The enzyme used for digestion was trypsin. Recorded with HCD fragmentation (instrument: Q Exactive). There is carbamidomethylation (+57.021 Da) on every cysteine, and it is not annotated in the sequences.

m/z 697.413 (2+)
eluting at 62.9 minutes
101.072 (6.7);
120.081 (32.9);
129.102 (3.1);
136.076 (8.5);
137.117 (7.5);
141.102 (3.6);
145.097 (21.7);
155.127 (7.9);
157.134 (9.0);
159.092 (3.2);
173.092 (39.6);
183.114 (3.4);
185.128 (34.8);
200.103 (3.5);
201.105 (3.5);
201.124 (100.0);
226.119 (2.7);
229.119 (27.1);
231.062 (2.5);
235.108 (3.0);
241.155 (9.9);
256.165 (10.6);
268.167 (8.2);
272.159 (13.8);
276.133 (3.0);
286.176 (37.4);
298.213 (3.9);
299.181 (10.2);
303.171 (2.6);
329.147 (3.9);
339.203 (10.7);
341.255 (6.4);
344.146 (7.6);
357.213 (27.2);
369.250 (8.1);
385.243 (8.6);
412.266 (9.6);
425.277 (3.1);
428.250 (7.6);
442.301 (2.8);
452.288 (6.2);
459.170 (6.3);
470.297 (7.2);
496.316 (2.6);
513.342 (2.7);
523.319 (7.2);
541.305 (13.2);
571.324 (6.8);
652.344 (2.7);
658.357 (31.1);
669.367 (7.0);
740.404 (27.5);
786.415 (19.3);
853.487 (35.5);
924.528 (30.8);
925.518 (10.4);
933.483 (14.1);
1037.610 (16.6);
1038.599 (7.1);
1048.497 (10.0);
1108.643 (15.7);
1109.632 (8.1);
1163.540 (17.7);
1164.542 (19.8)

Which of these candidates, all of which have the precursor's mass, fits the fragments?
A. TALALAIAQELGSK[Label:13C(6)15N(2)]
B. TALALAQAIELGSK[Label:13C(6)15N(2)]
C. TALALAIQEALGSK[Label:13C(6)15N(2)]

Answer A: TALALAIAQELGSK[Label:13C(6)15N(2)]. Matched fragment ions of the b and y series: 14 for A, 12 for B and 12 for C.

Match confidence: firm
Interpreted peaks: 101.072 Q immonium; 137.117 y1-H2O; 145.097 a2; 155.127 y1; 157.134 internal AL-CO; 173.092 b2; 185.128 internal AL; 200.103 internal AQ; 256.165 internal ALA; 268.167 b3-H2O; 286.176 b3; 298.213 internal LAL; 299.181 y3; 329.147 internal AQE; 339.203 b4-H2O; 357.213 b4; 369.250 internal ALAL; 412.266 y4; 442.301 a5; 452.288 b5-H2O; 470.297 b5; 523.319 b6-H2O; 541.305 y5; 652.344 y6-NH3; 669.367 y6; 740.404 y7; 853.487 y8; 924.528 y9; 1037.610 y10; 1108.643 y11